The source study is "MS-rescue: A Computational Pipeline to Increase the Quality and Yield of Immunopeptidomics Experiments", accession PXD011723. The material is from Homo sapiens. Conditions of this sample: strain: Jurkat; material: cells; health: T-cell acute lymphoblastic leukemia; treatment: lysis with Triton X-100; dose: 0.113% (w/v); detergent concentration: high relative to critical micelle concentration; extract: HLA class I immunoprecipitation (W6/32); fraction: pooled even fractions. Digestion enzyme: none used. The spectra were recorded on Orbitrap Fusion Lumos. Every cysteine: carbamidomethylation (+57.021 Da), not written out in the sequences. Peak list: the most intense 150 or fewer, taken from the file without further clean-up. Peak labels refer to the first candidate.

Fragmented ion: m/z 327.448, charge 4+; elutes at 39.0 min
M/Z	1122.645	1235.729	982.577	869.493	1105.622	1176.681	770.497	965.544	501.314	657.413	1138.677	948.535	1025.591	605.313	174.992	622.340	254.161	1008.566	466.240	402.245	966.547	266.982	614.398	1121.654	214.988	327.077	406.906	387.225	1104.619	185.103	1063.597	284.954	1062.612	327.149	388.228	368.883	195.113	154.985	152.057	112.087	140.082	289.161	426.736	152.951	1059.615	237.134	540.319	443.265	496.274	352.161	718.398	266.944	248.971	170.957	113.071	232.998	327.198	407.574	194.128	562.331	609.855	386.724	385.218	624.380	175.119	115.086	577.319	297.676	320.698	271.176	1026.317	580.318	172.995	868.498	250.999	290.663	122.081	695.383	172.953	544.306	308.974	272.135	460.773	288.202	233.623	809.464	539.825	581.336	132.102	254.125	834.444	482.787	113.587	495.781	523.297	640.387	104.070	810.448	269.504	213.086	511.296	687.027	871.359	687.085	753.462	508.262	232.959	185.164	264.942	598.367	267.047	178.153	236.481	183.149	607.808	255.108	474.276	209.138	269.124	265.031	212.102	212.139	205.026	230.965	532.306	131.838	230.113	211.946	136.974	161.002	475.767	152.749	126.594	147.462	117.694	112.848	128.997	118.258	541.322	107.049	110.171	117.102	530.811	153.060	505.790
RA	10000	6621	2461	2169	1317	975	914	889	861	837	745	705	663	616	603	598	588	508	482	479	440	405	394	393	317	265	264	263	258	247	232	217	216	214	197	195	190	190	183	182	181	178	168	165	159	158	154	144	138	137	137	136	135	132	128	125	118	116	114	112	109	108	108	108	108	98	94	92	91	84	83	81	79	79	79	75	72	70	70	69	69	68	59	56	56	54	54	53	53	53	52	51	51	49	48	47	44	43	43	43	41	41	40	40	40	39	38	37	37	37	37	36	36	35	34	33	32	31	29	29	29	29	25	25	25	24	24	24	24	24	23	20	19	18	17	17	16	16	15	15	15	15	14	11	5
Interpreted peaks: 132.102 = y1 +L, 288.202 = y2 +R, 402.245 = y3 +N, 501.314 = y4 +V, 614.398 = y5 +L, 770.497 = y6 +R, 443.265 = y7^2 +D, 982.577 = y8 +P, 1138.677 = y9 +R, 1235.729 = y10 +P, 271.176 = y2-NH3, 385.218 = y3-NH3, 868.498 = y7-NH3, 965.544 = y8-NH3, 482.787 = y8-H2O^2, 1121.654 = y9-NH3, 609.855 = y10-NH3^2, 466.240 = internal PRPD, 581.336 = internal PDRLV, 622.340 = internal PRPDR, 695.383 = internal PDRLVN, 112.087 = imm R-NH3, 966.547 = y8-NH3 13C
First choice: APRPDRLVNRL
Reliability: 0.99
Molecular formula: C56H99N21O15
Calculated monoisotopic mass: 1305.7630 Da
Share of listed intensity explained: 36%
Backbone bonds with an ion: 10 of 10
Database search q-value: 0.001
From protein: Cold shock domain-containing protein E1 (CSDE1, O75534)
Position in protein: 747-757
Species: Homo sapiens